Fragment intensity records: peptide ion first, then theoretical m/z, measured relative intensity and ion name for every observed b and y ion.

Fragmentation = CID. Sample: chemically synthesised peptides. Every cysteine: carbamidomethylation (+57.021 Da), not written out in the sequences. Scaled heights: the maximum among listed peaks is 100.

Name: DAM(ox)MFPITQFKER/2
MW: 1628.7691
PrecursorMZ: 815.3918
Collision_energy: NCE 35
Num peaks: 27
304.162 1 y2
334.107 12 b3
404.719 1 y6^2+
432.257 2 y3
461.261 1 y7^2+
465.147 6 b4
509.788 4 y8^2+
579.325 4 y4
583.322 5 y9^2+
612.216 11 b5
648.842 5 y10^2+
707.383 5 y5
709.268 1 b6
722.360 10 y11^2+
728.336 1 b12^2+
757.878 27 y12^2+
808.431 8 y6
921.515 4 y7
923.400 3 b8
1018.568 100 y8
1051.459 1 b9
1165.636 18 y9
1198.527 1 b10
1296.677 5 y10
1326.622 1 b11
1443.712 1 y11
1455.665 1 b12

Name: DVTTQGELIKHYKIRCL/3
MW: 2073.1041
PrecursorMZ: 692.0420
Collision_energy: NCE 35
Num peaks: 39
215.103 3 b2
281.163 1 y4^2+
292.133 1 y2
316.150 3 b3
345.210 1 y5^2+
417.198 1 b4
426.742 2 y6^2+
448.234 3 y3
495.271 6 y7^2+
543.295 1 b10^2+
545.257 2 b5
559.319 7 y8^2+
561.318 9 y4
602.278 3 b6
611.825 3 b11^2+
615.861 9 y9^2+
672.403 10 y10^2+
693.357 1 b12^2+
731.321 1 b7
736.924 8 y11^2+
757.404 5 b13^2+
765.435 63 y12^2+
829.464 33 y13^2+
844.405 1 b8
852.476 6 y6
879.988 53 y14^2+
891.997 1 b15^2+
930.512 100 y15^2+
957.489 2 b9
972.012 2 b16^2+
989.535 5 y7
1085.584 1 b10
1117.630 1 y8
1222.643 1 b11
1230.714 1 y9
1343.798 1 y10
1385.706 1 b12
1529.862 1 y12
1657.921 1 y13

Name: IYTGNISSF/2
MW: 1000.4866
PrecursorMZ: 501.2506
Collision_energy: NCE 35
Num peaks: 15
166.086 20 y1
253.118 13 y2
277.155 5 b2
340.150 58 y3
378.202 4 b3
435.224 4 b4
453.234 19 y4
549.267 23 b5
567.277 2 y5
624.299 4 y6
662.351 100 b6
725.346 5 y7
749.383 13 b7
836.415 19 b8
888.410 1 y8

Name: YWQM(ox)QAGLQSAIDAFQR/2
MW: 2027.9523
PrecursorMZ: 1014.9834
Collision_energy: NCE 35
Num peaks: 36
303.178 6 y2
350.150 5 b2
450.246 23 y3
454.235 1 y8^2+
478.208 7 b3
518.265 1 y9^2+
521.283 52 y4
603.317 3 y11^2+
625.244 10 b4
636.310 74 y5
749.394 37 y6
753.302 11 b5
776.383 4 y14^2+
820.431 38 y7
824.340 25 b6
840.412 33 y15^2+
881.361 13 b7
907.463 100 y8
933.452 9 y16^2+
994.445 29 b8
1035.522 40 y9
1122.504 35 b9
1148.606 20 y10
1205.627 93 y11
1209.536 16 b10
1276.664 51 y12
1280.573 16 b11
1393.657 42 b12
1404.723 20 y13
1508.684 25 b13
1551.758 16 y14
1579.721 12 b14
1679.817 2 y15
1726.789 15 b15
1854.848 14 b16
1865.896 1 y16

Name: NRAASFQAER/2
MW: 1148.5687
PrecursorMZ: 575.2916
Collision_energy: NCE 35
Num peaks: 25
175.119 25 y1
271.151 21 b2
304.162 3 y2
324.167 2 b6^2+
342.188 5 b3
369.182 1 y6^2+
375.199 9 y3
388.196 3 b7^2+
404.701 1 y7^2+
413.226 12 b4
423.714 4 b8^2+
440.220 1 y8^2+
488.236 2 b9^2+
500.258 11 b5
503.257 11 y4
518.270 11 y9^2+
647.326 17 b6
650.326 20 y5
737.358 39 y6
775.385 39 b7
808.395 52 y7
846.422 27 b8
879.432 100 y8
975.464 92 b9
1035.533 1 y9

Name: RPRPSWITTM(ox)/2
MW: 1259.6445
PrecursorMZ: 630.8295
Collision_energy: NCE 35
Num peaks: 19
254.161 15 b2
267.101 4 y2
297.677 2 b5^2+
368.149 10 y3
390.717 3 b6^2+
410.262 10 b3
447.259 7 b7^2+
481.233 6 y4
504.253 2 y8^2+
507.315 1 b4
548.307 100 b9^2+
594.347 2 b5
667.312 1 y5
780.426 2 b6
851.397 7 y7
893.510 1 b7
1007.498 11 y8
1095.606 32 b9
1104.551 4 y9

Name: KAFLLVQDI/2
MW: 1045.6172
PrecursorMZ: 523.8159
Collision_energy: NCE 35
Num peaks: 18
200.139 2 b2
247.129 32 y2
287.192 1 b5^2+
336.726 1 b6^2+
347.208 6 b3
375.187 60 y3
400.755 2 b7^2+
458.269 39 b8^2+
460.292 37 b4
474.256 79 y4
573.376 96 b5
587.340 25 y5
672.444 100 b6
700.424 9 y6
800.503 61 b7
847.492 3 y7
915.530 41 b8
918.529 1 y8